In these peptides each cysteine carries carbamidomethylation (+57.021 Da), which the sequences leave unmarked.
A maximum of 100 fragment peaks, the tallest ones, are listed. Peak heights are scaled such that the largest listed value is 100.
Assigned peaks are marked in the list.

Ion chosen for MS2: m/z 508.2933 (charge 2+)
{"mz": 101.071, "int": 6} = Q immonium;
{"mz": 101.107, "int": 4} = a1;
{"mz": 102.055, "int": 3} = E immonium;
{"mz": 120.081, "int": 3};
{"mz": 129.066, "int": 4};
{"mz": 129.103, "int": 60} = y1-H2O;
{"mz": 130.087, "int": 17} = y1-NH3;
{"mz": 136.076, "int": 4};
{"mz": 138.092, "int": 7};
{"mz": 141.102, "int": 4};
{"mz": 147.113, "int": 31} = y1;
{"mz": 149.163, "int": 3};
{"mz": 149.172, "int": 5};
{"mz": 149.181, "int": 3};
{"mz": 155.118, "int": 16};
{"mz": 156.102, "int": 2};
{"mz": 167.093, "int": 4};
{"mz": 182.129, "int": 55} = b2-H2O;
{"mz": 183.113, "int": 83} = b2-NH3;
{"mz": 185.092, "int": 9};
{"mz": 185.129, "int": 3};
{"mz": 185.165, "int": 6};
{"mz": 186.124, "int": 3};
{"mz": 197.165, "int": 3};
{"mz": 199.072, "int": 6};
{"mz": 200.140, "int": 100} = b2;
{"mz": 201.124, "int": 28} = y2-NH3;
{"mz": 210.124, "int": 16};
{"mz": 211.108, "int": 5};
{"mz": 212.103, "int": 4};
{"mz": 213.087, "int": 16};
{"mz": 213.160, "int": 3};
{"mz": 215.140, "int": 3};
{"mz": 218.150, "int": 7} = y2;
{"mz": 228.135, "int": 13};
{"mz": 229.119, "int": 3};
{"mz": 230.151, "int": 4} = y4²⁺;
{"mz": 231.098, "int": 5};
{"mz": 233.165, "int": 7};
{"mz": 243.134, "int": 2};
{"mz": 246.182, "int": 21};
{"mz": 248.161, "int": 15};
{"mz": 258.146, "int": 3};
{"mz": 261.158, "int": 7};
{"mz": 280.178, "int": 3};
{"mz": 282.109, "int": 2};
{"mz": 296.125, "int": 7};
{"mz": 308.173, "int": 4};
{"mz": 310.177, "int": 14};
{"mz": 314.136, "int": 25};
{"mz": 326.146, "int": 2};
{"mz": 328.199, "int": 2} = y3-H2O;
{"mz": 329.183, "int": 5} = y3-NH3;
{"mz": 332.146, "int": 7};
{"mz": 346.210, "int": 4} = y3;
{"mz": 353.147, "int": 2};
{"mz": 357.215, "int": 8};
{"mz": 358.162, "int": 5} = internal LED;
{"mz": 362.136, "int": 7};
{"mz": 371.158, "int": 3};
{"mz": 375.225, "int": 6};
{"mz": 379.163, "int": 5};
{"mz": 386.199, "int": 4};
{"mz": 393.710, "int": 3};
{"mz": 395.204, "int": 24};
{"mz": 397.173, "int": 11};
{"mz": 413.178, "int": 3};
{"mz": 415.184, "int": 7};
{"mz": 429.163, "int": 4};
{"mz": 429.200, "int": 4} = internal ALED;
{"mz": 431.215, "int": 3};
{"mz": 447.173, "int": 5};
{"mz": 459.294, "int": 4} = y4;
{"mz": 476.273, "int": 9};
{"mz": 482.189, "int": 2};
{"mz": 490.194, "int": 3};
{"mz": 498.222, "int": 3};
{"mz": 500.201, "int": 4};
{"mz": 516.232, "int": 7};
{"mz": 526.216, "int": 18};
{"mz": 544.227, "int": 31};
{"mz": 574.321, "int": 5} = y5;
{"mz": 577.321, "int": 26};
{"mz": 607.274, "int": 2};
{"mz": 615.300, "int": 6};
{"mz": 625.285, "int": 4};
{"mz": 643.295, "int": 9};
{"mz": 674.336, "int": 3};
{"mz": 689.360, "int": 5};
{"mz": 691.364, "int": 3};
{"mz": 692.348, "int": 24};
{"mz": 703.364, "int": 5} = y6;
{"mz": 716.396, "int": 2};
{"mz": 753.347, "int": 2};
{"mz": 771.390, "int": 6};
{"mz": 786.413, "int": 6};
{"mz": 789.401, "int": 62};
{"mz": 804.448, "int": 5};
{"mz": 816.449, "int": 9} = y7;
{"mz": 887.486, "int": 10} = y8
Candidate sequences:
  KALEDLQAK: very strong
Molecular formula: C44H78N12O15
Explained intensity: 42%
Bonds covered: 8 of 8
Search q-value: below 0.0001
Protein match: Peptidase, S41 family (ctpA, D5RD53)
Residues: 234-242
Measured neutral mass: 1014.572 Da
Stretches of unproven order: none

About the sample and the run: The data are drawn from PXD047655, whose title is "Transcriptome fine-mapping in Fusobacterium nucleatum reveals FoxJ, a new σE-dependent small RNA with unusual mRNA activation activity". The sample was obtained from Fusobacterium nucleatum subsp. nucleatum ATCC 23726. The sample: strain: ATCC 23726; material: cells; genome: NZ_CP028109.1. The protease here was trypsin. The spectra come from Orbitrap Fusion, and fragmentation was by HCD.